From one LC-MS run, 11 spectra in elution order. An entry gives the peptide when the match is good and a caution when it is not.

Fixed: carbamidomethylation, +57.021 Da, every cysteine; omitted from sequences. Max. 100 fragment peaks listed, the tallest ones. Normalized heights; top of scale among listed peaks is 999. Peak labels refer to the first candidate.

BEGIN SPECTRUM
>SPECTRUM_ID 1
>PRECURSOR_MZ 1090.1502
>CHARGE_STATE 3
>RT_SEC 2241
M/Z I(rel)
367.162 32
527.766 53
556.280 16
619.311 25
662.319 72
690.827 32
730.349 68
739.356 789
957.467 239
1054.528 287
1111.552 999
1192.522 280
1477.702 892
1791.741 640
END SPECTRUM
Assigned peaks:
mz,ion
367.162,internal PGPD
527.766,y11++
556.280,y12++
619.311,y6
662.319,y14++
690.827,y15++
730.349,y16-H2O++
739.356,y16++
957.467,y10
1054.528,y11
1111.552,y12
1192.522,b14
1477.702,y16
1791.741,b20
Best hit: GPAGPP[Oxidation]GGP[Oxidation]GDKGDP[Oxidation]GEDGQPGPDGPP[Oxidation]GPAGTTGQR
Certainty: very low, 30%
Alternatives: none in contention
Observed mass: 3267.429 Da

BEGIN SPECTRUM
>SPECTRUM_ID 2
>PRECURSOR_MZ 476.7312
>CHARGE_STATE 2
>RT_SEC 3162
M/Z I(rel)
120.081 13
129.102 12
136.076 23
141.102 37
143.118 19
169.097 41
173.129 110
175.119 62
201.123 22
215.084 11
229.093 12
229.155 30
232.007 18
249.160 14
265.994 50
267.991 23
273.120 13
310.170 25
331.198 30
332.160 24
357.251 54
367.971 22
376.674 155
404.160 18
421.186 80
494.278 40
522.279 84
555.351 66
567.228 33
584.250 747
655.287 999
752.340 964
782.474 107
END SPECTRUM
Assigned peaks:
mz,ion
136.076,Imm-Y
141.102,internal PA-CO
169.097,internal PA
173.129,a2
175.119,y1
201.123,b2
273.120,y2-NH3
332.160,internal PAY
376.674,y6++
404.160,y3-NH3
421.186,y3
567.228,y4-NH3
584.250,y4
655.287,y5
752.340,y6
Best hit: SLPAYMDR
Certainty: high, 99%
Alternatives: none in contention
Theoretical neutral mass: 951.4484 Da | Mass error: -0.6 ppm | Cleavages seen: 5 of 7 | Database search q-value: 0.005 | Observed mass: 951.448 Da | Stretches of unproven order: S1-L2, M6-D7

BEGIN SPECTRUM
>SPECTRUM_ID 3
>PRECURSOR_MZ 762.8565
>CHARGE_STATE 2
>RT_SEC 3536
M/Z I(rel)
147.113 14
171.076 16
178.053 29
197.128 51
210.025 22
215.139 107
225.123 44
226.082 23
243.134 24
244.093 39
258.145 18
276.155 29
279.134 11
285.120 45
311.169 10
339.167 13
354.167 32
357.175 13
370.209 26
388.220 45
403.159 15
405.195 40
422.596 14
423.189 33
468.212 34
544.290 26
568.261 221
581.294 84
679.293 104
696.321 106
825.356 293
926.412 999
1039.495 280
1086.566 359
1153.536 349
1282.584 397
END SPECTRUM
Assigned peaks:
mz,ion
147.113,y1
215.139,a2
225.123,b2-H2O
226.082,internal EN-H2O
243.134,b2
244.093,internal EN
258.145,y2-H2O
276.155,y2
339.167,internal IEN-H2O
354.167,b3-H2O
357.175,internal IEN
405.195,y3
468.212,b4-H2O
568.261,y4
581.294,b5-H2O
679.293,y5-NH3
696.321,y5
825.356,y6
926.412,y7
1039.495,y8
1153.536,y9
1282.584,y10
Best hit: EIENLTQ[Deamidated]QYEEK
Certainty: high, 98%
Alternatives: none in contention
Theoretical neutral mass: 1523.6991 Da | Mass error: -0.4 ppm | Cleavages seen: 10 of 11 | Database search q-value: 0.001 | Observed mass: 1523.698 Da | Stretches of unproven order: E1-I2

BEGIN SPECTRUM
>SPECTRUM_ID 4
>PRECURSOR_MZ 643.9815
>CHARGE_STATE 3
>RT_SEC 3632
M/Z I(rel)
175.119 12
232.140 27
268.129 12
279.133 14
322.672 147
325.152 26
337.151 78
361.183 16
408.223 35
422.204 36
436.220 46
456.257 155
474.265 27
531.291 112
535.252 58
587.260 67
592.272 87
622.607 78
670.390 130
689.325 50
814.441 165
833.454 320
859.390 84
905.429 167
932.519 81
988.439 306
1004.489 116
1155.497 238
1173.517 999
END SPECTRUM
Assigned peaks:
mz,ion
175.119,y1
232.140,y2
268.129,b3
322.672,y6++
325.152,b4
361.183,y3
422.204,b5
456.257,y4-H2O
474.265,y4
531.291,y5
535.252,b6
592.272,b7
689.325,b8
814.441,y8
859.390,b10
988.439,b11
1155.497,b13-H2O
1173.517,b13
Best hit: GPP[Oxidation]GPP[Oxidation]GPP[Oxidation]GEQGLP[Oxidation]GLEGR
Certainty: medium, 65%
Alternatives: none in contention
Observed mass: 1928.923 Da

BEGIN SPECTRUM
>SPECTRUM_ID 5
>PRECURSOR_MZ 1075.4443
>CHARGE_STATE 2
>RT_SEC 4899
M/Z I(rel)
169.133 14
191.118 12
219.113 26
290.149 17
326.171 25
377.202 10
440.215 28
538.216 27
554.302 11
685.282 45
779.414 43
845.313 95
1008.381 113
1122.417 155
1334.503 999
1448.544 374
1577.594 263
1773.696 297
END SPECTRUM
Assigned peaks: no assignments
Best hit: unidentified
Observed mass: 2148.874 Da

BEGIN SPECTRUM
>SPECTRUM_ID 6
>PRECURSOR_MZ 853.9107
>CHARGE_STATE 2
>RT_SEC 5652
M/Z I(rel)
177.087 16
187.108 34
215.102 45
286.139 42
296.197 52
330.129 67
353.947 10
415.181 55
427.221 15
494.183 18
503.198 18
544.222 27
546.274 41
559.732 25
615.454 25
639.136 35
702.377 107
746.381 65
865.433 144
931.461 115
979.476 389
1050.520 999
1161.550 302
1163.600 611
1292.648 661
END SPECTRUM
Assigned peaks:
mz,ion
187.108,a2
215.102,b2
286.139,b3
330.129,internal AEE
415.181,b4
544.222,b5
546.274,y5
702.377,y6
865.433,y7
979.476,y8
1050.520,y9
1161.550,b10
1163.600,y10
1292.648,y11
Best hit: DVAEEIANYRPTLDT
Certainty: high, 99%
Alternatives: none in contention
Theoretical neutral mass: 1705.8159 Da | Mass error: -5.3 ppm | Cleavages seen: 9 of 14 | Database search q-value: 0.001 | Observed mass: 1705.807 Da | Stretches of unproven order: D1-V2, P11-T15

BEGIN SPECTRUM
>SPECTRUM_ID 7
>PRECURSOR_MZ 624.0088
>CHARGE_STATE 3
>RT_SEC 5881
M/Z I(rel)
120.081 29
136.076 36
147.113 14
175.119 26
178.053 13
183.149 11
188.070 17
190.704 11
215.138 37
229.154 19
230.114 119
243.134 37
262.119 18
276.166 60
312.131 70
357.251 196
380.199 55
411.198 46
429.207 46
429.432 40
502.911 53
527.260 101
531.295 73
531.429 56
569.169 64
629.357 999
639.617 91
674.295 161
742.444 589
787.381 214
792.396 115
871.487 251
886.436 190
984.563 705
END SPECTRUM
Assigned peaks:
mz,ion
147.113,y1
215.138,internal IE-CO
243.134,internal IE
357.251,y3
527.260,b5
629.357,y6
674.295,b6
742.444,y7
787.381,b7
871.487,y8
886.436,b8
984.563,y9
Best hit: NGLNQM[Oxidation]IVIELGTNPLK
Certainty: high, 99%
Alternatives: none in contention
Theoretical neutral mass: 1869.0030 Da | Mass error: +0.8 ppm | Cleavages seen: 9 of 16 | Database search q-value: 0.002 | Observed mass: 1869.005 Da | Stretches of unproven order: N1-Q5, G12-N14, P15-L16

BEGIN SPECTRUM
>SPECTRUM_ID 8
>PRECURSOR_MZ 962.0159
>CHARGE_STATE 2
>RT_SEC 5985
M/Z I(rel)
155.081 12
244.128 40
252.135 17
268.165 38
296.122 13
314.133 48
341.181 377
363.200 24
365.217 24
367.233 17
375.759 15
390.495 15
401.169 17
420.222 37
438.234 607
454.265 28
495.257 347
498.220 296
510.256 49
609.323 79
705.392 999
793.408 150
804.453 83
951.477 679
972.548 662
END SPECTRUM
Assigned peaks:
mz,ion
155.081,internal GP
244.128,y3
252.135,internal GPP
268.165,internal VPA
296.122,internal PTD-H2O
314.133,internal PTD
341.181,y4
363.200,internal PPPA
365.217,internal PAVP
367.233,internal VVPA
401.169,internal SPTD
438.234,y5
495.257,y6
498.220,internal PSPTD
510.256,internal PTDPV
609.323,internal PTDPVV
705.392,y8
804.453,y9
951.477,b10
972.548,y11
Best hit: ASPSPTDPVVPAVPIGPPPAG
Certainty: fairly high, 90%
Alternatives: none in contention
Theoretical neutral mass: 1922.0149 Da | Mass error: +1.2 ppm | Cleavages seen: 7 of 20 | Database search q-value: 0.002 | Observed mass: 1922.017 Da | Stretches of unproven order: A1-V10, P11-A12, P14-I15, P19-G21

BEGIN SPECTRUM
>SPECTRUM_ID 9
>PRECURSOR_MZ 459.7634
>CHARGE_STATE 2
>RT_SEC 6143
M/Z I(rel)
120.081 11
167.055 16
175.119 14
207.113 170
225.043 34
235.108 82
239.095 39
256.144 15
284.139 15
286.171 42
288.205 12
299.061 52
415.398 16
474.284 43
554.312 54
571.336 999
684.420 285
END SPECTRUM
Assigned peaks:
mz,ion
120.081,Imm-F
175.119,y1
207.113,a2
235.108,b2
256.144,internal PW-CO
284.139,internal PW
286.171,y4++
288.205,y2
474.284,y3
554.312,y4-NH3
571.336,y4
684.420,y5
Best hit: SFLPWIR
Certainty: high, 99%
Alternatives: none in contention
Theoretical neutral mass: 917.5123 Da | Mass error: -0.1 ppm | Cleavages seen: 5 of 6 | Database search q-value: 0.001 | Observed mass: 917.512 Da | Stretches of unproven order: S1-F2

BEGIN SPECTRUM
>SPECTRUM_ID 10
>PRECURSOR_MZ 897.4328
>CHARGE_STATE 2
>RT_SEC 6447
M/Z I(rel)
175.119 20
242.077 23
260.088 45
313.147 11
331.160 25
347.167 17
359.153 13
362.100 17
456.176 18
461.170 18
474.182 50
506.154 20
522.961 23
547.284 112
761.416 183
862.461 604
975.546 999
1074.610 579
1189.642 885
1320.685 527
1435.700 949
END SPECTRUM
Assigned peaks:
mz,ion
175.119,y1
242.077,b3-H2O
260.088,b3
331.160,a4
347.167,y3
359.153,b4
362.100,internal DMD
456.176,b5-H2O
461.170,internal DVDM
474.182,b5
547.284,y5
761.416,y7
862.461,y8
975.546,y9
1074.610,y10
1189.642,y11
1320.685,y12
1435.700,y13
Best hit: GSDVDMDVLTTLSLGDR
Certainty: high, 99%
Alternatives: none in contention
Theoretical neutral mass: 1792.8513 Da | Mass error: -0.1 ppm | Cleavages seen: 11 of 16 | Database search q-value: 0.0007 | Observed mass: 1792.851 Da | Stretches of unproven order: G1-D3, T11-L12, S13-L14, G15-D16

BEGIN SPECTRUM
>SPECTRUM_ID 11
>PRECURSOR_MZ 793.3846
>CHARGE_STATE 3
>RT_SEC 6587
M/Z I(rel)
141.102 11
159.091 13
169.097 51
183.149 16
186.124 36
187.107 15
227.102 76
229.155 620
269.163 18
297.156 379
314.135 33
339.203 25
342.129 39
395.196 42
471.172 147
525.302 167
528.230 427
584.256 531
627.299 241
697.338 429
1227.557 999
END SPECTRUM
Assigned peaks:
mz,ion
141.102,internal PA-CO
159.091,Imm-W
169.097,internal PA
183.149,a2
187.107,internal SV
227.102,internal PE
229.155,y2
297.156,internal PAQ
314.135,internal SEP
339.203,y3-H2O
342.129,internal PED
471.172,internal PEDE
525.302,y5
528.230,internal PESVD
584.256,b5
627.299,internal PESVDV
697.338,b6
1227.557,b10
Best hit: IPEDEIWQSEPESVDVPAQPI
Certainty: fairly high, 90%
Alternatives: none in contention
Theoretical neutral mass: 2377.1325 Da | Mass error: -0.2 ppm | Cleavages seen: 5 of 20 | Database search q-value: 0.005 | Observed mass: 2377.132 Da | Stretches of unproven order: I1-E5, W7-E10, P11-V16, P17-Q19, P20-I21

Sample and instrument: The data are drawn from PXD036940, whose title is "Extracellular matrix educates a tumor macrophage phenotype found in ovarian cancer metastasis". Organism: Homo sapiens. Conditions of this sample: clinical group: ovarian cancer metastasis; extract: ECM enrichment, urea solubilization, trypsin digest. The sample was digested using trypsin. Mass spectrometer: Q Exactive.